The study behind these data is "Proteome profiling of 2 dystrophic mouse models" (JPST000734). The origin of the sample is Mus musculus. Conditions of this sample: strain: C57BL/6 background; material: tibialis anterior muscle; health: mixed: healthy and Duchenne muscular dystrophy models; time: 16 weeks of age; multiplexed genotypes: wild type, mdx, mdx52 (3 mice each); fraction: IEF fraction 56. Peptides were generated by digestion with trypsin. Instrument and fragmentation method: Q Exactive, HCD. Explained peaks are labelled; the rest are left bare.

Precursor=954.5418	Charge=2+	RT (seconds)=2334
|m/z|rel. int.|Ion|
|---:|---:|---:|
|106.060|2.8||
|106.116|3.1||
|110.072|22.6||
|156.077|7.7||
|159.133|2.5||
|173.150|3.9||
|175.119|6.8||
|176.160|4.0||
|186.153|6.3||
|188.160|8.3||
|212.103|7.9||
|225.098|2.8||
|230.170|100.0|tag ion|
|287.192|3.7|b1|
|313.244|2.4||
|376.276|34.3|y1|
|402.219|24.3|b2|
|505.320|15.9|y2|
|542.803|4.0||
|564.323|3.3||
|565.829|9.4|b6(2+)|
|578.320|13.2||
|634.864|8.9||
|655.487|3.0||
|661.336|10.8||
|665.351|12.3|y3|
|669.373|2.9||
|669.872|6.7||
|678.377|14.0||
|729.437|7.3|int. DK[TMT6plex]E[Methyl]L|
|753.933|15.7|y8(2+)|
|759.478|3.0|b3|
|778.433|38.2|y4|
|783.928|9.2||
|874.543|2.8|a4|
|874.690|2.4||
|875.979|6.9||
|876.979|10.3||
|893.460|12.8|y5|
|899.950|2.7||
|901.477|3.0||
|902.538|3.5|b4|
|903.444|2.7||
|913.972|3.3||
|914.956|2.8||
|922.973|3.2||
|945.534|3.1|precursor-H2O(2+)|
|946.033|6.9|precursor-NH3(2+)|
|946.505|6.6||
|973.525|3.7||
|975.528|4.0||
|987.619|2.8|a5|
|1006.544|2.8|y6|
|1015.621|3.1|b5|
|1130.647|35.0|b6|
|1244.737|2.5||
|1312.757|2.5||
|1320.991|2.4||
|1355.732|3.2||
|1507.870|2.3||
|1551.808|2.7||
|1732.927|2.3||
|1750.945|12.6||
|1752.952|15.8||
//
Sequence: [TMT6plex]-GDK[TMT6plex]E[Methyl]LDLC[Carbamidomethyl]EK[TMT6plex]
Conf.: very likely
Formula: C74[13C]12H145N16[15N]3O26S
Precursor error: +2.5 ppm
Intensity explained: 57%
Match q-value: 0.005
Organism: Mus musculus
Order not shown by the fragments: none